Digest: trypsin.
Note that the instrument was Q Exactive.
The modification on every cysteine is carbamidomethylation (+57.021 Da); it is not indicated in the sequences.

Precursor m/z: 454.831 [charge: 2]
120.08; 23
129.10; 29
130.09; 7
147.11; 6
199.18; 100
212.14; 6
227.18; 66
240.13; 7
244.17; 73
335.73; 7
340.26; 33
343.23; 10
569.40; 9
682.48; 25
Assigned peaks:
- 147.11: y1 +K
- 244.17: y2 +P
- 343.23: y3 +V
- 569.40: y5 +LI
- 682.48: y6 +I
- 227.18: b2 +LI
- 340.26: b3 +I
- 129.10: y1-H2O
- 130.09: y1-NH3
- 199.18: a2
Top candidate: LIILIVPK [50%]; else ILLLLVPK [50%]
Precursor neutral mass: 907.647 Da